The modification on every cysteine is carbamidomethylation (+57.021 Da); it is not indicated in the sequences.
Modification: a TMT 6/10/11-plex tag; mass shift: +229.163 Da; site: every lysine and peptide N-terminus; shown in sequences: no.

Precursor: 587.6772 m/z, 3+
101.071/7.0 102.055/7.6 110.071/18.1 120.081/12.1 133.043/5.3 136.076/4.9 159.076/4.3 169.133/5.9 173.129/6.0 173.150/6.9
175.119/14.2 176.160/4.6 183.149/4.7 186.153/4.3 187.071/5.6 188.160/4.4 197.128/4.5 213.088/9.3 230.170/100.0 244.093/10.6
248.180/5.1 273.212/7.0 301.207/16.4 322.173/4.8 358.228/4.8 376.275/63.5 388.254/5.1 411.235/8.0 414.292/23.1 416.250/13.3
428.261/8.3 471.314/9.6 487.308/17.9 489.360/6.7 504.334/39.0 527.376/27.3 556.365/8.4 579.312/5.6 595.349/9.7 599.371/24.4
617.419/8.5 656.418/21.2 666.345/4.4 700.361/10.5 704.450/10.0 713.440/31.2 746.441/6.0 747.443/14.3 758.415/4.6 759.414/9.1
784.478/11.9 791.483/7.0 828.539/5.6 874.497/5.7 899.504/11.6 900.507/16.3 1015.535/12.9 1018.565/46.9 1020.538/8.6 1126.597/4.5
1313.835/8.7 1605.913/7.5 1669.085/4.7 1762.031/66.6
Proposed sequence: AIIEGADASSLQK, secure
PTMs: only the fixed ones; Monoisotopic mass: 1760.0086 Da; Mass error: +0.7 ppm; Backbone bonds with an ion: 12 of 12; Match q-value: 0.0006; Protein: Dermokine (DMKN, Q6E0U4); Organism: Homo sapiens; Precursor neutral mass: 1760.010 Da; Order not shown by the fragments: none
Marked peaks:
mz,ion
101.071,imm. Q
102.055,imm. E
230.170,intact tag
244.093,int GAD
273.212,a(1)
301.207,b(1)
376.275,y(1)
414.292,b(2)
487.308,y(2)-NH3
504.334,y(2)
527.376,b(3)
617.419,y(3)
656.418,b(4)
704.450,y(4)
713.440,b(5)
784.478,b(6)
791.483,y(5)
899.504,b(7)
1126.597,b(10)-H2O

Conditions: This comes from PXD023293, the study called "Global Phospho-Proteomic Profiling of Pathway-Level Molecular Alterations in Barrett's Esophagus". Species: Homo sapiens. Recorded for this sample: material: esophageal biopsy; multiplexed: Barrett's esophagus, paired adjacent normal and non-Barrett's control biopsies. Protein cleavage by trypsin. The instrument was Q Exactive HF-X. Where isotope peaks gave a fragment's charge, it was converted to its singly charged m/z.